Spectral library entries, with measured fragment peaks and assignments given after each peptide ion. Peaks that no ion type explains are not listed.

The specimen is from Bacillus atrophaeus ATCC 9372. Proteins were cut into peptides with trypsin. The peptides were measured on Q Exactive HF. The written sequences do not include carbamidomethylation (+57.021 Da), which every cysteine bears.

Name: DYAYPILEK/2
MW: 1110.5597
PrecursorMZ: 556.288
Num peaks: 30
84.045 5 immonium E-H2O
84.081 19 immonium K-NH3
86.097 41 immonium L/I
88.040 2 a1
102.055 4 immonium E
129.102 19 y1-H2O
130.086 4 y1-NH3
136.075 48 immonium Y
147.112 11 y1
183.148 7 internal PI-CO
211.145 9 internal PI
215.139 3 internal LE-CO
243.131 3 internal LE
251.102 100 a2
258.143 7 y2-H2O
276.154 5 y2
279.097 44 b2
300.192 3 y5++
324.226 7 internal PIL
332.160 4 internal AYP
350.133 14 b3
374.205 3 internal YPI
389.239 14 y3
445.245 4 internal AYPI
453.270 7 internal PILE
487.293 3 internal YPIL
581.359 3 y5-H2O
599.375 40 y5
762.440 17 y6
833.473 25 y7
Match probability: 99%

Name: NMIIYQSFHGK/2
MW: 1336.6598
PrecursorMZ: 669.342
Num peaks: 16
101.071 32 immonium Q
104.053 24 immonium M
110.071 35 immonium H
120.080 21 immonium F
129.102 100 y1-H2O
130.107 22 y1-H2O isotope
136.075 51 immonium Y
147.112 34 y1
218.095 54 a2
246.089 81 b2
341.190 24 y3
359.174 75 b3
703.348 21 y6
866.406 79 y7
979.488 82 y8
1092.586 36 y9
Match probability: 90%

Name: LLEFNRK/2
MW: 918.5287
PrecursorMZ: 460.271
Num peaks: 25
84.081 4 immonium K-NH3
86.097 100 immonium L/I
87.056 1 immonium N
102.055 2 immonium E
129.102 3 y1-H2O
130.086 1 y1-NH3
147.113 2 y1
199.180 51 a2
215.138 3 internal LE-CO
225.123 1 internal LE-H2O
227.175 15 b2
243.134 3 internal LE
303.214 1 y2
338.180 9 y5-H2O++
347.189 5 y5++
356.217 2 b3
400.229 1 y3-NH3
403.728 16 y6++
417.256 3 y3
547.264 2 internal EFNR
564.324 18 y4
675.352 4 y5-H2O
676.345 4 y5-NH3
693.366 44 y5
806.444 5 y6
Match probability: 99%

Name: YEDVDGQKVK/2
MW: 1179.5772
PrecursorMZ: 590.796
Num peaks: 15
84.081 7 immonium K-NH3
129.102 18 y1-H2O
130.086 10 y1-NH3
136.076 100 immonium Y
147.113 14 y1
265.117 74 a2
293.112 38 b2
374.275 9 y3
408.140 29 b3
559.356 23 y5
582.285 8 p-NH3++
674.378 38 y6
773.441 14 y7
888.478 57 y8
1017.524 13 y9
Match probability: 99%